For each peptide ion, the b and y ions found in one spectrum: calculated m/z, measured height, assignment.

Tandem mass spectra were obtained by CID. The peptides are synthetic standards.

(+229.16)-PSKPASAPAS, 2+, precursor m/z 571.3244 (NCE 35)
- 177.087:2 y2+
- 274.140:44 y3+
- 327.223:6 b1+
- 345.177:7 y4+
- 355.724:5 b5++
- 364.701:2 y8++
- 399.240:4 b6++
- 408.217:4 y9++
- 414.255:4 b2+
- 434.758:27 b7++
- 483.285:19 b8++
- 503.246:7 y6+
- 518.803:100 b9++
- 542.350:47 b3+
- 600.299:21 y7+
- 639.403:4 b4+
- 710.440:12 b5+
- 728.394:2 y8+
- 797.472:11 b6+
- 868.509:86 b7+

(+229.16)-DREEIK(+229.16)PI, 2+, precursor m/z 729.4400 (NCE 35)
- 229.155:2 y2+
- 345.197:10 b1+
- 414.773:2 y5++
- 501.298:12 b2+
- 557.345:100 y7++
- 586.413:16 y3+
- 615.366:74 b6++
- 630.341:12 b3+
- 663.893:54 b7++
- 699.497:63 y4+
- 759.383:23 b4+
- 828.539:9 y5+
- 872.468:8 b5+
- 957.582:12 y6+
- 1113.683:8 y7+
- 1229.725:11 b6+

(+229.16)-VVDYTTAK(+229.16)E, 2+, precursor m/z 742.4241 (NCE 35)
- 329.239:23 b1+
- 428.307:14 b2+
- 471.261:2 y6++
- 505.318:14 y2+
- 528.774:16 y7++
- 543.334:100 b3+
- 576.355:11 y3+
- 668.897:59 b8++
- 677.403:23 y4+
- 706.397:13 b4+
- 778.451:20 y5+
- 807.445:9 b5+
- 908.493:5 b6+
- 941.514:86 y6+
- 979.530:6 b7+
- 1056.541:24 y7+
- 1155.609:33 y8+

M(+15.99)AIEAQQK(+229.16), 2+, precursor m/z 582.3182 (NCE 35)
- 219.080:11 b2+
- 332.164:28 b3+
- 376.276:38 y1+
- 416.740:15 y5++
- 461.206:21 b4+
- 473.282:20 y6++
- 504.334:100 y2+
- 508.801:8 y7++
- 532.244:15 b5+
- 632.393:28 y3+
- 660.302:16 b6+
- 703.430:33 y4+
- 788.361:18 b7+
- 832.473:64 y5+
- 945.557:13 y6+
- 1016.594:3 y7+

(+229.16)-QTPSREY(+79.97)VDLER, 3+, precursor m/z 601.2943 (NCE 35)
- 175.119:5 y1+
- 304.162:2 y2+
- 358.229:5 b1+
- 400.235:10 b5++
- 417.246:45 y3+
- 459.276:9 b2+
- 464.756:5 b6++
- 532.273:6 y4+
- 556.329:1 b3+
- 580.261:11 y8++
- 586.271:18 b7++
- 623.777:3 y9++
- 631.341:4 y5+
- 635.805:4 b8++
- 643.361:5 b4+
- 672.303:8 y10++
- 693.319:100 b9++
- 722.827:2 y11++
- 749.861:14 b10++
- 814.382:42 b11++
- 874.371:3 y6+
- 928.505:1 b6+
- 1003.413:3 y7+

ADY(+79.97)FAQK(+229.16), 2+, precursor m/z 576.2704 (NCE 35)
- 376.276:100 y1+
- 430.101:41 b3+
- 483.238:10 y5++
- 504.334:71 y2+
- 540.752:7 y6++
- 648.207:36 b5+
- 722.440:29 y4+
- 776.265:35 b6+
- 965.469:2 y5+

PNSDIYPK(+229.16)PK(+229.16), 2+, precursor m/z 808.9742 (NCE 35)
- 299.135:4 b3+
- 376.276:7 y1+
- 414.162:23 b4+
- 473.328:52 y2+
- 527.246:11 b5+
- 545.855:33 y5++
- 602.397:70 y6++
- 659.910:6 y7++
- 690.309:25 b6+
- 703.426:14 y8++
- 760.448:29 y9++
- 787.362:44 b7+
- 830.586:5 y3+
- 927.639:100 y4+
- 1090.703:45 y5+
- 1144.620:28 b8+
- 1203.786:9 y6+
- 1241.673:3 b9+
- 1318.813:2 y7+
- 1405.846:2 y8+

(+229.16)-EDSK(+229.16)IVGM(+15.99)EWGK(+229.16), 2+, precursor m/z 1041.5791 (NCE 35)
- 474.240:50 b2+
- 619.377:50 y3+
- 804.963:100 y10++
- 862.476:25 y11++
- 918.530:25 b4+
- 952.476:50 y6+
- 1130.682:50 b6+

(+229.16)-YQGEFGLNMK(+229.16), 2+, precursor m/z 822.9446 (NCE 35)
- 376.276:31 y1+
- 393.234:22 b1+
- 507.316:17 y2+
- 521.292:26 b2+
- 562.802:4 y8++
- 578.314:13 b3+
- 621.359:30 y3+
- 626.831:2 y9++
- 707.356:51 b4+
- 734.443:14 y4+
- 791.465:100 y5+
- 854.425:27 b5+
- 911.446:21 b6+
- 938.533:48 y6+
- 1024.530:20 b7+
- 1067.576:8 y7+
- 1124.597:42 y8+
- 1138.573:24 b8+
- 1252.656:25 y9+
- 1269.614:22 b9+

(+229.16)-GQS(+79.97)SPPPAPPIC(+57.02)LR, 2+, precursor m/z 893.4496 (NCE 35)
- 287.192:3 b1+
- 288.203:1 y2+
- 415.250:9 b2+
- 448.234:5 y3+
- 462.260:1 y8++
- 510.787:1 y9++
- 559.313:2 y10++
- 561.318:1 y4+
- 582.249:3 b3+
- 602.829:2 y11++
- 658.370:11 y5+
- 669.281:7 b4+
- 686.328:7 y12++
- 755.423:73 y6+
- 766.333:16 b5+
- 826.460:14 y7+
- 863.386:21 b6+
- 923.513:6 y8+
- 960.439:1 b7+
- 1020.566:21 y9+
- 1031.476:30 b8+
- 1117.619:100 y10+
- 1128.529:5 b9+
- 1204.651:41 y11+
- 1225.582:2 b10+
- 1338.666:3 b11+
- 1371.649:3 y12+
- 1499.708:1 y13+
- 1611.780:4 b13+

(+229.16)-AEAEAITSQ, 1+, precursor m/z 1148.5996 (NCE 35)
- 430.250:6 b2+
- 501.287:6 b3+
- 630.330:30 b4+
- 701.367:74 b5+
- 814.451:100 b6+
- 915.498:43 b7+
- 1002.531:20 b8+